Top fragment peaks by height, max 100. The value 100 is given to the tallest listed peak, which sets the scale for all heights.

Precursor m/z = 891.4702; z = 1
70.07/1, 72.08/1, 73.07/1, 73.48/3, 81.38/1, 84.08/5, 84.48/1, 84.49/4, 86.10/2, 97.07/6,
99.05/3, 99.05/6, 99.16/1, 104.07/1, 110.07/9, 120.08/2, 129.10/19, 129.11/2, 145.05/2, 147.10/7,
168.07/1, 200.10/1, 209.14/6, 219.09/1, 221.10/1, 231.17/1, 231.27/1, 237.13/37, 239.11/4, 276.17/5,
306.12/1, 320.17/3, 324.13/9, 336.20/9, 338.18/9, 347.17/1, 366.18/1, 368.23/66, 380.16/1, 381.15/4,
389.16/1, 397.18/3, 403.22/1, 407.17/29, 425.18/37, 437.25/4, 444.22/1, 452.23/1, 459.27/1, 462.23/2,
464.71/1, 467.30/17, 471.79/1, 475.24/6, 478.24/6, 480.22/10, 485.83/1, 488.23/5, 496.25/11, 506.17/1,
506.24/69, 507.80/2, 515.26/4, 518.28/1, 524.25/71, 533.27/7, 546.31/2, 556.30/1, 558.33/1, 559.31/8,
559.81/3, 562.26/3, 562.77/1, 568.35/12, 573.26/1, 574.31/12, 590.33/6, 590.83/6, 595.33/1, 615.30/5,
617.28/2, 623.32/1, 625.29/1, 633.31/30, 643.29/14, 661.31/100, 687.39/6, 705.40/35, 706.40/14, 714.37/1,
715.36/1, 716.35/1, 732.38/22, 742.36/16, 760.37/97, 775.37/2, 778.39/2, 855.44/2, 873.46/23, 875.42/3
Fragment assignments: y2+ +VL (231.17), y3+ +H (368.23), y4+ +V (467.30), y5+ +T (568.35), y6+ +H (705.40), b3+ +ADH (324.13), b4+ +T (425.18), b5+ +V (524.25), b6+ +H (661.31), b7+ +V (760.37), y6-H2O+ (687.39), b4-H2O+ (407.17), b5-H2O+ (506.24), b6-H2O+ (643.29), b7-H2O+ (742.36), a4+ (397.18), a5+ (496.25), a6+ (633.31), a7+ (732.38), prec-H2O+ (873.46), internal VH-CO (209.14), internal HT-H2O (221.10), internal VH (237.13), internal HT (239.11), internal HTV-H2O (320.17), internal VHV (336.20), internal HTV (338.18), internal TVHV (437.25), internal HTVH (475.24), imm. V (72.08), imm. L/I (86.10), imm. H (110.07)
Likeliest peptide: ADHTVHVL
Estimated confidence: 0.99
Precursor error: +2.1 ppm
Bonds covered: 6 of 7
Stretches of unproven order: A1-D2

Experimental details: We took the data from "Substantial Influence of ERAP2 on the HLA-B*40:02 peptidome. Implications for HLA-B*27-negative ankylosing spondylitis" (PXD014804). Source organism: Homo sapiens. Recorded for this sample: strain: HMy2.C1R transfected with HLA-B*40:02; material: B lymphoblastoid cells; extract: HLA class I-bound peptides (W6/32 immunoaffinity, acid elution). Data were acquired on peptides that had not been treated with a protease. Which instrument and fragmentation? Q Exactive and HCD.